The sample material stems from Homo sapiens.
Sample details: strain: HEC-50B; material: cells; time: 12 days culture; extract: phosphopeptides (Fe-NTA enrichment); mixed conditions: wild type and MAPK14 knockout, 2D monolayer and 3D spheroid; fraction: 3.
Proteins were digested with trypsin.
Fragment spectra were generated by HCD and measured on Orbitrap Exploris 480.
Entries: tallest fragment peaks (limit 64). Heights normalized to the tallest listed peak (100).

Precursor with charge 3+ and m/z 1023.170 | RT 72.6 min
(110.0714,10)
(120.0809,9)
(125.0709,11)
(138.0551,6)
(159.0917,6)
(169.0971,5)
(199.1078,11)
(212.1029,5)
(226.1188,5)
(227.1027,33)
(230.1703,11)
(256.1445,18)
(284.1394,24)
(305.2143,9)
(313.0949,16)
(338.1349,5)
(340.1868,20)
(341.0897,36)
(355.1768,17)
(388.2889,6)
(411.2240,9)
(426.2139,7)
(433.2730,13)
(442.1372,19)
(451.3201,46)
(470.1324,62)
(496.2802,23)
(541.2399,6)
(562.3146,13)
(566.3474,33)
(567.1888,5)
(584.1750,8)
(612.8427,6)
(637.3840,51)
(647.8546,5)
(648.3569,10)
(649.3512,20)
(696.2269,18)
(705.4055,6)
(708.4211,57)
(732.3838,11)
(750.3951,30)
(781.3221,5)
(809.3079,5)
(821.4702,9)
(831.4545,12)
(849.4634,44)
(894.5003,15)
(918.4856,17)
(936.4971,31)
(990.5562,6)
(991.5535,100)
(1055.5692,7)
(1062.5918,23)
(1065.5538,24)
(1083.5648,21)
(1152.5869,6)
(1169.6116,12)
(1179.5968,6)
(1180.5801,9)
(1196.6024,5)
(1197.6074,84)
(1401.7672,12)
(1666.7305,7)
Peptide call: (tmtpro)-QESTVSFNPY(ph)EPELAPWAADK(tmtpro)
Confidence in the match: 99%
Chemical formula: C124[13C]14H206N27[15N]4O45P
Calculated monoisotopic mass: 3066.4873 Da
Bonds covered: 16 of 20
From protein: Tyrosine-protein kinase SYK (SYK, P43405)
Protein's organism: Homo sapiens
Residues whose order the peaks leave open: P9-E11, P12-L14
Interpreted peaks:
- imm(F), 120.0809
- imm(W), 159.0917
- internal-AP, 169.0971
- internal-EP-CO, 199.1078
- internal-NP, 212.1029
- internal-EP, 227.1027
- internal-PW-CO, 256.1445
- internal-PW, 284.1394
- tag ion, 305.2143
- internal-PY(ph)-CO, 313.0949
- internal-PEL, 340.1868
- internal-PY(ph), 341.0897
- internal-APW, 355.1768
- internal-PELA, 411.2240
- internal-APWA, 426.2139
- b1, 433.2730
- y1, 451.3201
- internal-PY(ph)E, 470.1324
- y6²⁺, 496.2802
- internal-PWAAD, 541.2399
- b2, 562.3146
- y2, 566.3474
- internal-PY(ph)EP, 567.1888
- internal-NPY(ph)E, 584.1750
- y3, 637.3840
- b3, 649.3512
- internal-PY(ph)EPE, 696.2269
- y4, 708.4211
- b4-H2O, 732.3838
- b4, 750.3951
- internal-PY(ph)EPEL, 809.3079
- a5, 821.4702
- b5-H2O, 831.4545
- b5, 849.4634
- y5, 894.5003
- b6-H2O, 918.4856
- b6, 936.4971
- y6, 991.5535
- a7, 1055.5692
- y7, 1062.5918
- b7-H2O, 1065.5538
- b7, 1083.5648
- a8, 1169.6116
- b8-H2O, 1179.5968
- b8-NH3, 1180.5801
- b8, 1197.6074
- y10, 1401.7672
- b11, 1666.7305